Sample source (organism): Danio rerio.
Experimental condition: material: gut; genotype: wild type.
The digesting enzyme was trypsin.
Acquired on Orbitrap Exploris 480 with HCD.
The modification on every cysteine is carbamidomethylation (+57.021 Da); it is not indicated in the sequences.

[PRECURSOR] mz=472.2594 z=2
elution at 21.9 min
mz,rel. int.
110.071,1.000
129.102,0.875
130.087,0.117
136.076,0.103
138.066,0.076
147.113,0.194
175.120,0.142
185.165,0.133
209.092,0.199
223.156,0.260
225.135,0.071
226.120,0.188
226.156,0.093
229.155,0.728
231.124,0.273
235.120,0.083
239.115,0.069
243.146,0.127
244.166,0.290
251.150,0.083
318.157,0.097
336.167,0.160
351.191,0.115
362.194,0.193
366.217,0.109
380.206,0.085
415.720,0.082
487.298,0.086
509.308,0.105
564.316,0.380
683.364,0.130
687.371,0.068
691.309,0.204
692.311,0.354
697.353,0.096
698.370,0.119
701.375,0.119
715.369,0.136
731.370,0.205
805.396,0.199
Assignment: NKHPTHPL - fairly confident
Modified residues: none
Formula: C42H66N14O11
Monoisotopic mass: 942.5035 Da
Species: Danio rerio
Peptide ends: one end was not made by the enzyme
Order not shown by the fragments: N1-K2, P4-T5, P7-L8
Interpreted peaks:
110.071  imm. H
225.135  b2-H2O
226.120  b2-NH3
229.155  y2
235.120  internal HP
239.115  internal TH
243.146  b2
318.157  internal HPT-H2O
336.167  internal HPT
351.191  y6^2
362.194  b3-H2O
366.217  y3
380.206  b3
564.316  y5
683.364  y6-H2O
687.371  a6
697.353  b6-H2O
701.375  y6
715.369  b6